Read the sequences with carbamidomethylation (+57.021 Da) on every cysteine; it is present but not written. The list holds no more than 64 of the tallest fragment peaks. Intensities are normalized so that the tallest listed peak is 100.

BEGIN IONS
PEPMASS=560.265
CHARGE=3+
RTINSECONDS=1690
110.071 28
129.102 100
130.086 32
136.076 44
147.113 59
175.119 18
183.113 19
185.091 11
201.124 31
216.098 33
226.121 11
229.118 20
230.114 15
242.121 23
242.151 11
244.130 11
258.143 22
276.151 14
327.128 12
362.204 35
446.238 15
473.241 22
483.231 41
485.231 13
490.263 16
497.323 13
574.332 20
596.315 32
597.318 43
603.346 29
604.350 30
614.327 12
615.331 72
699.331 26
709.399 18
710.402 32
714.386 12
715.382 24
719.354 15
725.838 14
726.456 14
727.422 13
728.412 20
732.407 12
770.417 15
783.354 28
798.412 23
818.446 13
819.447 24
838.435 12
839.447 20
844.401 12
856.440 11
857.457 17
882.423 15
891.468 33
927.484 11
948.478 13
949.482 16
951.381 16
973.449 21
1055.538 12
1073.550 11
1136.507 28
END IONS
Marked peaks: 129.102 y1-H2O | 615.331 y5 | 147.113 y1 | 136.076 Imm-Y | 597.318 y5-H2O | 130.086 y1-NH3 | 201.124 a2 | 783.354 y13^2 | 1136.507 y9 | 258.143 y2-H2O | 973.449 y8 | 229.118 b2 | 725.838 y12^2 | 276.151 y2 | 844.401 y7 | 327.128 int NDP
Sequence: LDADKYENDPELEK (confidence 99%)
PTMs: none; Molecular formula: C72H111N17O29; Calculated monoisotopic mass: 1677.7734 Da; Bond coverage: 8 of 13; Measured neutral mass: 1677.773 Da

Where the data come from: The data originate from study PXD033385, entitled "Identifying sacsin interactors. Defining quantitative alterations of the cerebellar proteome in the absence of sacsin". The study's record names Homo sapiens and Mus musculus. The sample: strain: C57BL/6; material: cerebellum; genotype: wild type; extract: whole tissue lysate (8 M urea); method: Orbitrap Exploris 480. Proteins were digested with trypsin. Fragmentation type: HCD.